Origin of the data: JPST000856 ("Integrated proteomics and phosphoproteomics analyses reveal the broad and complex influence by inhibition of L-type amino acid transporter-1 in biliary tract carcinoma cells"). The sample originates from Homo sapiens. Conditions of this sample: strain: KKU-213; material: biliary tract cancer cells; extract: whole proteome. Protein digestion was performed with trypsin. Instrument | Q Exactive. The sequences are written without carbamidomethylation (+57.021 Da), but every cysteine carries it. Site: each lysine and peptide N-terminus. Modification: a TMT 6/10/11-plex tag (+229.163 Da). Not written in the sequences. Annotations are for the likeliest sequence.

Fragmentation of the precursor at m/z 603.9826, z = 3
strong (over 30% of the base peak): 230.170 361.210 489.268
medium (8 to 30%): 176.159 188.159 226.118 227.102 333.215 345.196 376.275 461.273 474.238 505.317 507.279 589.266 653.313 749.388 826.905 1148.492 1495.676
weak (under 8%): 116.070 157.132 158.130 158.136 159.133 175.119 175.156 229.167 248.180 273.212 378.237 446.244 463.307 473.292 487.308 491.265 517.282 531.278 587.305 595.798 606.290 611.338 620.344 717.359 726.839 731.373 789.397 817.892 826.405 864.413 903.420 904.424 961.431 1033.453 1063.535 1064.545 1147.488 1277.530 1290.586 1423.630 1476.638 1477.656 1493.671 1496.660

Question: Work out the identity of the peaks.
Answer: 376.275: y1 +K, 505.317: y2 +E, 620.344: y3 +D, 749.388: y4 +E, 864.413: y5 +D, 611.338: y6^2+ +K, 345.196: b1 +D, 474.238: b2 +E, 589.266: b3 +D, 531.278: b5^2+ +KD, 595.798: b6^2+ +E, 653.313: b7^2+ +D, 487.308: y2-18, 731.373: y4-18, 446.244: a2, 717.359: internal EDKD, 230.170: tag ion

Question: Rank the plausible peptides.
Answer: DEDKDEDEK [near certain, 99%]

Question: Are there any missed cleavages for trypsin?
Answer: Cleavage did not occur after K4; the total is 1.

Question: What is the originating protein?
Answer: Ubiquitin-protein ligase E3A (UBE3A, Q05086), residues 185 to 193.